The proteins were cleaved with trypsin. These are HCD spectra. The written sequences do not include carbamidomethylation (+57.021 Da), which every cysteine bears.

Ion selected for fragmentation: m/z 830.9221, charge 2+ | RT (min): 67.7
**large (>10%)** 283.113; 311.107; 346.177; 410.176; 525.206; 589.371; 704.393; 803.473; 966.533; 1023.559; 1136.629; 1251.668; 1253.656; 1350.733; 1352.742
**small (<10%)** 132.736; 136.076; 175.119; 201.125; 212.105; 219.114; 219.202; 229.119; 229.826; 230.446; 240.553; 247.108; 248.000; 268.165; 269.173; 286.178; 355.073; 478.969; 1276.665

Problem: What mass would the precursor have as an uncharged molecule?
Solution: Neutral mass = 2 × (m/z − 1.00728) = 1659.830 Da.

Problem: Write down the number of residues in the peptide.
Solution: 14 residues long.

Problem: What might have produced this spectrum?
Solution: M[Oxidation]YVDIGYVDLSTIR 99%

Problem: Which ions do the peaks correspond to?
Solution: 175.12 is y1, 589.37 is y5, 704.39 is y6, 803.47 is y7, 966.53 is y8, 1023.56 is y9, 1136.63 is y10, 1251.67 is y11, 1350.73 is y12, 311.11 is b2, 410.18 is b3, 525.21 is b4, 247.11 is b2-CH4SO, 346.18 is b3-CH4SO, 283.11 is a2, 201.13 is internal LS, 229.12 is internal DI, 136.08 is Imm-Y

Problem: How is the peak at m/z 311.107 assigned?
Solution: m/z 311.107 is b2: the first 2 residues (MY), charge 1+.

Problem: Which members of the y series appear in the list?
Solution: y1, y5, y6, y7, y8, y9, y10, y11 and y12.

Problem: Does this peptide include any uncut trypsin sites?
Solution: There are none.

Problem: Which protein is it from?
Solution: Solute carrier organic anion transporter family member 1B1 (SLCO1B1, Q9Y6L6), residues 233 to 246 (not unique: other genes encoding it, 3).